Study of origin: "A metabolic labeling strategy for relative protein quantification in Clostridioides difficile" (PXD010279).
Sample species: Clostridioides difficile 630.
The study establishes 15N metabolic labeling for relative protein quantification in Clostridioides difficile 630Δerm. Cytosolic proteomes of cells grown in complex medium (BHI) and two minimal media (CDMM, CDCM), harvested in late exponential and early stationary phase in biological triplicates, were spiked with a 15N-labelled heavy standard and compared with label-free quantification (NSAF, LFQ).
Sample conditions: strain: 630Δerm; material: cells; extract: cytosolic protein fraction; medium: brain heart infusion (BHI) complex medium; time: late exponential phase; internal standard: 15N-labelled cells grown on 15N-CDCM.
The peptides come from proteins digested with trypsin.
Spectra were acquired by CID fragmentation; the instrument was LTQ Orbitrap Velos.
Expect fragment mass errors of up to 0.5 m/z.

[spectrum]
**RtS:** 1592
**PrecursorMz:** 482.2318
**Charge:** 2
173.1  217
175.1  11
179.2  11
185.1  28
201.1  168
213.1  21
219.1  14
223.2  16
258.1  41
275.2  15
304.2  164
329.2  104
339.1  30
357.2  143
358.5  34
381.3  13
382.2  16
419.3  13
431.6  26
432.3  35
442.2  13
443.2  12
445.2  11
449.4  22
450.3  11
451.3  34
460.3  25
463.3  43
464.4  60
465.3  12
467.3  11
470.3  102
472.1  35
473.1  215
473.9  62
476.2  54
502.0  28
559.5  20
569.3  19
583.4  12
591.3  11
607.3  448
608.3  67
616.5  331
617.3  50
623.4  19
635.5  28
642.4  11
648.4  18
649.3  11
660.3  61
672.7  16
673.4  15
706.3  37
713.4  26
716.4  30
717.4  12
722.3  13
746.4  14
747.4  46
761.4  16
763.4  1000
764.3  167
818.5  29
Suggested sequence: TVGVMGDER (firm, 99%)
Modified residues: none | Elemental formula: C38H66N12O15S | Error: -0.1 ppm | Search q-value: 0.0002 | Protein: GMP synthase [glutamine-hydrolyzing] (guaA, Q18CT8) | Organism: Clostridioides difficile | Precursor neutral mass: 962.449 Da
Fragment ions:
y2: 304.2
y4: 476.2
y5: 607.3
y6: 706.3
y7: 763.4
b2: 201.1
b3: 258.1
b4: 357.2
b7: 660.3
b4-H2O: 339.1
b5-H2O: 470.3
a2: 173.1
a4: 329.2
a5: 460.3
prec-H2O^2+: 473.1
y5 iso1: 608.3
y7 iso1: 764.3